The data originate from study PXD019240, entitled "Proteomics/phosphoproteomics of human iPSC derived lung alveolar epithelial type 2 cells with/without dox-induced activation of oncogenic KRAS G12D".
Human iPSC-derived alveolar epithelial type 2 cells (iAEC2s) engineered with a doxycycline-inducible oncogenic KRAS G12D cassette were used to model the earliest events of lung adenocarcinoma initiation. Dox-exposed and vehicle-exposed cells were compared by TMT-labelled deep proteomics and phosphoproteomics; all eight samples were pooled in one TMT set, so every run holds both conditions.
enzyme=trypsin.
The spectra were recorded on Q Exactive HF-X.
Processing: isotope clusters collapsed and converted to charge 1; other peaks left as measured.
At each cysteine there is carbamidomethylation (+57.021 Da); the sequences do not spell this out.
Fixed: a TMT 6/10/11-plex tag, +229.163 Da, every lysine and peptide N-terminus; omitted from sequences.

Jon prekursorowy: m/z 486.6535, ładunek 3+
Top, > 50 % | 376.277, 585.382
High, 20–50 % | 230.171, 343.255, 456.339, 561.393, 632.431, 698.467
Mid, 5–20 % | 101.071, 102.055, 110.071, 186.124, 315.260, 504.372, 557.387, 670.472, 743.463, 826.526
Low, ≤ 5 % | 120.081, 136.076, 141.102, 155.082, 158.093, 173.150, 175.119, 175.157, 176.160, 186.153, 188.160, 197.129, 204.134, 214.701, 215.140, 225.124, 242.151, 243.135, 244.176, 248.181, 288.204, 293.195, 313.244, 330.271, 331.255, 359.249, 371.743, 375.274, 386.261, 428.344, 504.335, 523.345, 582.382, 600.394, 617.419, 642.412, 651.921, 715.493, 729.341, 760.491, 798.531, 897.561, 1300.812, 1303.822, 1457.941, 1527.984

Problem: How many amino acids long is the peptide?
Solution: A total of 8 residues.

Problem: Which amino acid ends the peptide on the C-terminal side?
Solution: It is lysine (K).

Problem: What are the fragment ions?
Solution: 102.06 [Imm-E]; 215.14 [int(IE-28)]; 225.12 [int(IE-18)]; 230.17 [whole tag]; 243.14 [int(IE)]; 315.26 [a1]; 343.26 [b1]; 359.25 [y1-17]; 371.74 [y4-18^2+]; 376.28 [y1]; 428.34 [a2]; 456.34 [b2]; 557.39 [a3]; 585.38 [b3]; 670.47 [a4]; 698.47 [b4]; 743.46 [y4-17]; 760.49 [y4]; 1457.94 [precursor]

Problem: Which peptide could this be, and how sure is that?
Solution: LIELLRDK (prob. 0.95)

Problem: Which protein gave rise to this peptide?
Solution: FYVE and coiled-coil domain-containing protein 1 (FYCO1, Q9BQS8), residues 1141 to 1148.

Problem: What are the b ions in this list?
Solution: b1, b2, b3 and b4.